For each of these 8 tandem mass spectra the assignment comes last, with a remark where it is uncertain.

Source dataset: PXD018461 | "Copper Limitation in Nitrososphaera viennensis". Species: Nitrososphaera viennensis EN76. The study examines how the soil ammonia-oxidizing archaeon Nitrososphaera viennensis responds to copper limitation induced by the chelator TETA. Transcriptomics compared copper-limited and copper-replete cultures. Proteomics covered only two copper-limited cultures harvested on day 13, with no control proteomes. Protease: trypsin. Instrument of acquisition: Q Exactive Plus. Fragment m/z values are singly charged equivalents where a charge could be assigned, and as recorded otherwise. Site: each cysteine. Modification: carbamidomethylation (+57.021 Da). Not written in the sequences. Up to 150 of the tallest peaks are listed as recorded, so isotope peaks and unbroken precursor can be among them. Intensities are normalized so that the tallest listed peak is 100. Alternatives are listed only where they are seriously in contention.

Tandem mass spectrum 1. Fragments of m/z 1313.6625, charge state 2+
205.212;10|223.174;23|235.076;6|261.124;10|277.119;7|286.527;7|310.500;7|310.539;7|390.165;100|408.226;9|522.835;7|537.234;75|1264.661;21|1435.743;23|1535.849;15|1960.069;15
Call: [Acetyl]-AFEFMPGATVVGISYNNGVVLAAEK
Posterior probability: 0.60
Labelled peaks: y12 = 1264.661 | b2 = 261.124 | b3 = 390.165 | b4 = 537.234 | int FE = 277.119

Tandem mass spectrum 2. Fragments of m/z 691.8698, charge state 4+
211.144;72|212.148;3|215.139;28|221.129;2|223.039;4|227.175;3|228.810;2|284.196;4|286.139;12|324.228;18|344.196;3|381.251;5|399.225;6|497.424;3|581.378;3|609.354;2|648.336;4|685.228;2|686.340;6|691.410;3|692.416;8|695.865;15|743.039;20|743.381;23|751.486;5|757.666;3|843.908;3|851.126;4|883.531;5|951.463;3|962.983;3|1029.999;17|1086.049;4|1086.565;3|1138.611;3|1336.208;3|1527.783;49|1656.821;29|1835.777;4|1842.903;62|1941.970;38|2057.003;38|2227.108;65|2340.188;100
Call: LTPLLGLDVWEHSYYLKYQNRR
Posterior probability: 0.90
Mods: none; Formula: C129H194N34O34; Calculated mass: 2763.4497 Da; Protein: Superoxide dismutase (sodA, A0A060HP82)
Labelled peaks: y10²⁺ = 695.865 | y11 = 1527.783 | y12 = 1656.821 | y13 = 1842.903 | y14 = 1941.970 | y15 = 2057.003 | y15³⁺ = 686.340 | y17 = 2227.108 | y17³⁺ = 743.039 | y18 = 2340.188 | b2 = 215.139 | y14-NH3²⁺ = 962.983 | a3 = 284.196 | int PL = 211.144 | int LL = 227.175 | int GLD = 286.139 | int PLL = 324.228 | int PLLG = 381.251 | int LGLD = 399.225 | int PL iso1 = 212.148

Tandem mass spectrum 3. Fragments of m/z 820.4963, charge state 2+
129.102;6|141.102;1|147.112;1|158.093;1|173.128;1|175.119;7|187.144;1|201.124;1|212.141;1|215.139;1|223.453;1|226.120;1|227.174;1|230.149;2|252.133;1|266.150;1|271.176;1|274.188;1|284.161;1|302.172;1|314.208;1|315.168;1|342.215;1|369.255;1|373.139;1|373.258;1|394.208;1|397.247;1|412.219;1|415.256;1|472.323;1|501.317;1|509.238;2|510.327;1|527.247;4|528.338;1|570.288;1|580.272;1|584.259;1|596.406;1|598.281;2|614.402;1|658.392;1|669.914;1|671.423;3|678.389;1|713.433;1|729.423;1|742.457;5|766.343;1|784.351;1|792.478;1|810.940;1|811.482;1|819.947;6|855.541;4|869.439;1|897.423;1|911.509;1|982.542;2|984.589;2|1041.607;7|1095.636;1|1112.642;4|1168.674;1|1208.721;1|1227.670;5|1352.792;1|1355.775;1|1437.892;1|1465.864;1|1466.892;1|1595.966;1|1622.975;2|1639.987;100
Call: ITSILIANRGEIALR
Posterior probability: 0.90
Mods: none; Formula: C72H130N22O21; Calculated mass: 1638.9781 Da; Protein: Acetyl-CoA/propionyl-CoA carboxylase, biotin carboxylation subunit (accC, A0A060HJZ9)
Labelled peaks: y1 = 175.119 | y4 = 472.323 | y6 = 658.392 | y10 = 1112.642 | y12²⁺ = 669.914 | y13²⁺ = 713.433 | b2 = 215.139 | b3 = 302.172 | b4 = 415.256 | b5 = 528.338 | b11 = 1168.674 | b13 = 1352.792 | b14 = 1465.864 | y1-NH3 = 158.093 | y2-NH3 = 271.176 | y3-NH3 = 342.215 | y8-NH3 = 911.509 | y9-NH3 = 982.542 | y10-NH3 = 1095.636 | y11-NH3 = 1208.721 | b3-H2O = 284.161 | b4-H2O = 397.247 | b5-H2O = 510.327 | a2 = 187.144 | precursor-H2O²⁺ = 811.482 | precursor = 1639.987

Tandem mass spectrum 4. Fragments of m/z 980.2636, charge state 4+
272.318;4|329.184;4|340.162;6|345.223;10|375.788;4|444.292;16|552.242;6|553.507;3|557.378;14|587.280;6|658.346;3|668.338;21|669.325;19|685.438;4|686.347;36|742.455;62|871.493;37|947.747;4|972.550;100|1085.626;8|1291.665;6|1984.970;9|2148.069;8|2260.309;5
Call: NGSVTQVPILSMPADDITHPIPDLTGYITEGQIVLGR
Posterior probability: 0.90
Mods: none; Formula: C173H281N45O56S; Calculated mass: 3917.0245 Da; Protein: A-type ATP synthase subunit B (atpB, A0A060HSU8)
Labelled peaks: y3 = 345.223 | y4 = 444.292 | y5 = 557.378 | y6 = 685.438 | y7 = 742.455 | y8 = 871.493 | y9 = 972.550 | y10 = 1085.626 | b6 = 587.280 | b7 = 686.347 | b4-H2O = 340.162 | b7-H2O = 668.338 | b7-NH3 = 669.325 | int VTQ = 329.184

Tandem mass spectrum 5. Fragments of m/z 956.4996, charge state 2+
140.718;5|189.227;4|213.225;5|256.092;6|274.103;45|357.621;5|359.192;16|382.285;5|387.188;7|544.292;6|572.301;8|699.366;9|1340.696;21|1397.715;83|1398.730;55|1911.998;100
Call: GTDIKGPVASEAAEKWPR
Posterior probability: 0.60
Labelled peaks: y12 = 1340.696 | y13 = 1397.715 | y13²⁺ = 699.366 | b3 = 274.103 | b4 = 387.188 | b6 = 572.301 | b3-H2O = 256.092 | a4 = 359.192 | precursor = 1911.998 | y13 iso1 = 1398.730

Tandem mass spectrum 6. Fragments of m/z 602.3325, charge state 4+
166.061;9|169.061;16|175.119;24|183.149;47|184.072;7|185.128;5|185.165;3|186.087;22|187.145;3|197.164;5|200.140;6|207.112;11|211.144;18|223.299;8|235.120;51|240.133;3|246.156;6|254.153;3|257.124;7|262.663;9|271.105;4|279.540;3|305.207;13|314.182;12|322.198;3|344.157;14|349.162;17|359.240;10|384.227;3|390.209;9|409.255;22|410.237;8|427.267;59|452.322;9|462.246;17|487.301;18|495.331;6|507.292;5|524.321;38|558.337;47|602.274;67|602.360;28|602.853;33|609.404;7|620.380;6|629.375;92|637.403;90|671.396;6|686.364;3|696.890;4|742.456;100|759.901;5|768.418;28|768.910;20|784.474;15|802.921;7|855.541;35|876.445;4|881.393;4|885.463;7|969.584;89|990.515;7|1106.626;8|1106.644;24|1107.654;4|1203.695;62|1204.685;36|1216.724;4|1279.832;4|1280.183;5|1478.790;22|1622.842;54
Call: GQKLPIFSGSGMPHNILAAQIAR
Posterior probability: 0.99
Mods: none; Formula: C107H176N32O29S; Calculated mass: 2405.3002 Da; Protein: A-type ATP synthase subunit B (atpB, A0A060HSU8)
Labelled peaks: y1 = 175.119 | y2 = 246.156 | y3 = 359.240 | y4 = 487.301 | y5 = 558.337 | y6 = 629.375 | y7 = 742.456 | y8 = 855.541 | y9 = 969.584 | y10 = 1106.644 | y11 = 1203.695 | y14 = 1478.790 | y16 = 1622.842 | y17²⁺ = 885.463 | b2 = 186.087 | b3 = 314.182 | b4 = 427.267 | b5 = 524.321 | b5²⁺ = 262.663 | b6 = 637.403 | b7 = 784.474 | y15-NH3²⁺ = 759.901 | y16-H2O²⁺ = 802.921 | b2-NH3 = 169.061 | b4-H2O = 409.255 | b4-NH3 = 410.237 | b5-NH3 = 507.292 | b5-NH3²⁺ = 254.153 | b6-NH3 = 620.380 | b7-NH3²⁺ = 384.227 | a6 = 609.404 | int LP-CO = 183.149 | int LA = 185.128 | int LP = 211.144 | int PH = 235.120 | int PHN = 349.162 | int KLPI = 452.322 | int PHNI = 462.246 | y10 iso1 = 1107.654

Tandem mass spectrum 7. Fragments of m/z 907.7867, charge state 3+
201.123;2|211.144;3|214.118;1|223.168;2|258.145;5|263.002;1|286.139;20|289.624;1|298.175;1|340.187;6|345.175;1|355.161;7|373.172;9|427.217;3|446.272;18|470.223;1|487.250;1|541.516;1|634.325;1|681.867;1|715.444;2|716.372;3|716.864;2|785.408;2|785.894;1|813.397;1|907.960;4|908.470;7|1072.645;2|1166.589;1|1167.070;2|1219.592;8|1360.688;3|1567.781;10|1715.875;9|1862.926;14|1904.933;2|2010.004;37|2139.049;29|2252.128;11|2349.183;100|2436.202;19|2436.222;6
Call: DGLSPLEFFFHAMGGREGLVDTAVR
Posterior probability: 0.90
Mods: none; Formula: C122H185N33O36S; Calculated mass: 2720.3381 Da; Protein: Multifunctional fusion protein (rpoA, A0A060HJ87)
Labelled peaks: y4 = 446.272 | y13 = 1360.688 | y14²⁺ = 716.372 | y16 = 1715.875 | y17 = 1862.926 | y18 = 2010.004 | y19 = 2139.049 | y20 = 2252.128 | y21 = 2349.183 | y22 = 2436.222 | b3 = 286.139 | b4 = 373.172 | b5 = 470.223 | y21-NH3²⁺ = 1166.589 | b4-H2O = 355.161 | a3 = 258.145 | a4 = 345.175 | int LS = 201.123 | int PL = 211.144 | int LSP = 298.175 | int PLE = 340.187 | int SPLE = 427.217 | int PLEFF = 634.325

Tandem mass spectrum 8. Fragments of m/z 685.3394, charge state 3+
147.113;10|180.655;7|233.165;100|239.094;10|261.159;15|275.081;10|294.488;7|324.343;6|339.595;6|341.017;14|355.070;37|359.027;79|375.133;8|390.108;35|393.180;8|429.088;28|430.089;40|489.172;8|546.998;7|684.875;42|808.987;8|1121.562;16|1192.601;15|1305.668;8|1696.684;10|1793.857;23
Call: LFNCDVIATAGNKEKMDK
Posterior probability: 0.90
Mods: only the fixed ones; Formula: C87H144N24O29S2; Calculated mass: 2052.9972 Da; Protein: Putative NAD-dependent alcohol dehydrogenase (NVIE_018980, A0A060HSL0)
Labelled peaks: y1 = 147.113 | y3 = 393.180 | y10 = 1121.562 | y11 = 1192.601 | y12 = 1305.668 | y16 = 1793.857 | b2 = 261.159 | a2 = 233.165 | int CDV = 375.133 | int NCD = 390.108